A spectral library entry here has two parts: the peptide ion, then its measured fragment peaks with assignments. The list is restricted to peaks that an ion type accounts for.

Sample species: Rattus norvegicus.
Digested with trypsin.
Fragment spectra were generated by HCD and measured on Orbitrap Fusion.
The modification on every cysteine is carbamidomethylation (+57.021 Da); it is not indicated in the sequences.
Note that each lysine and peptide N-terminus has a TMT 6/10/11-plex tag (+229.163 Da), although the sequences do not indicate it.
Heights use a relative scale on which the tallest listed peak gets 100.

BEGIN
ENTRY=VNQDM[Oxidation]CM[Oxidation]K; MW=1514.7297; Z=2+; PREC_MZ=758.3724
#1 230.170 | 100.0 = cleaved tag
#2 301.244 | 35.9 = a1
#3 329.239 | 29.7 = b1
#4 376.276 | 16.0 = y1
#5 415.287 | 6.3 = a2
#6 443.282 | 16.1 = b2
#7 459.313 | 19.7 = y2-CH4SO
#8 543.345 | 10.3 = a3
#9 571.340 | 12.6 = b3
#10 619.344 | 10.4 = y3-CH4SO
#11 658.371 | 14.6 = a4
#12 686.367 | 49.0 = b4
#13 726.374 | 12.2 = parent-CH4SO 2+
#14 769.405 | 6.8 = b5-CH4SO
#15 929.434 | 6.8 = b6-CH4SO
END
Assignment confidence: 99%

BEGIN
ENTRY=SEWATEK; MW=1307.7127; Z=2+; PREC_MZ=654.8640
#1 159.091 | 5.1 = imm(W)
#2 230.170 | 100.0 = cleaved tag
#3 289.207 | 13.4 = a1
#4 317.202 | 26.6 = b1
#5 376.276 | 42.6 = y1
#6 418.251 | 29.8 = a2
#7 428.235 | 4.4 = b2-H2O
#8 446.245 | 67.4 = b2
#9 505.319 | 19.5 = y2
#10 604.330 | 23.8 = a3
#11 606.367 | 34.6 = y3
#12 632.325 | 40.5 = b3
#13 645.860 | 11.0 = parent-H2O 2+
#14 675.368 | 9.5 = a4
#15 677.405 | 30.2 = y4
#16 703.363 | 32.8 = b4
#17 776.416 | 4.7 = a5
#18 786.400 | 5.9 = b5-H2O
#19 804.411 | 17.8 = b5
#20 863.484 | 24.4 = y5
#21 905.458 | 5.4 = a6
#22 915.443 | 5.1 = b6-H2O
#23 933.454 | 15.4 = b6
#24 992.527 | 10.5 = y6
END
Assignment confidence: 99%

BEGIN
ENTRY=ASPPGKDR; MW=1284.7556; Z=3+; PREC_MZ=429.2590
#1 158.092 | 8.2 = y1-NH3
#2 175.119 | 60.4 = y1
#3 230.170 | 61.6 = cleaved tag
#4 273.212 | 17.1 = a1
#5 301.207 | 32.5 = b1
#6 360.245 | 19.8 = a2
#7 370.229 | 11.7 = b2-H2O
#8 388.240 | 100.0 = b2
#9 401.243 | 12.7 = y5 2+
#10 441.256 | 10.6 = y6-NH3 2+
#11 449.769 | 34.4 = y6 2+
#12 493.285 | 22.6 = y7 2+
#13 556.329 | 11.8 = b7 2+
#14 627.367 | 12.8 = internal-PGKD
#15 687.399 | 8.3 = y4-NH3
#16 724.420 | 10.1 = internal-PPGKD
#17 784.451 | 18.0 = y5-NH3
#18 801.478 | 17.6 = y5
#19 898.531 | 8.1 = y6
END
Assignment confidence: 99%

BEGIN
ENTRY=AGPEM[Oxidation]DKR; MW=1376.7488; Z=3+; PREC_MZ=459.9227
#1 175.119 | 12.3 = y1
#2 230.170 | 31.2 = cleaved tag
#3 266.692 | 100.0 = y2 2+
#4 273.213 | 10.0 = a1
#5 301.206 | 12.2 = b1
#6 324.206 | 4.0 = y3 2+
#7 358.229 | 30.7 = b2
#8 438.591 | 61.1 = parent-CH4SO 3+
#9 515.351 | 4.3 = y2-NH3
#10 532.378 | 4.2 = y2
#11 556.330 | 13.8 = a4
#12 584.325 | 16.3 = b4
#13 630.378 | 3.1 = y3-NH3
#14 667.362 | 2.9 = b5-CH4SO
#15 782.388 | 27.3 = b6-CH4SO
END
Assignment confidence: 99%

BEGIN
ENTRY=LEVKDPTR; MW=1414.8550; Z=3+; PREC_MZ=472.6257
#1 158.092 | 6.0 = y1-NH3
#2 171.113 | 4.3 = internal-PT-CO
#3 175.119 | 35.7 = y1
#4 199.108 | 4.3 = internal-PT
#5 230.170 | 32.8 = cleaved tag
#6 259.140 | 7.3 = y2-NH3
#7 276.167 | 2.7 = y2
#8 315.260 | 5.8 = a1
#9 343.255 | 9.4 = b1
#10 355.210 | 6.9 = y3-H2O
#11 356.193 | 11.3 = y3-NH3
#12 373.220 | 100.0 = y3
#13 444.303 | 4.2 = a2
#14 464.816 | 10.5 = b4 2+
#15 522.330 | 71.6 = b5 2+
#16 543.372 | 3.4 = a3
#17 571.366 | 8.3 = b3
#18 701.404 | 7.8 = internal-EVKD
END
Assignment confidence: 99%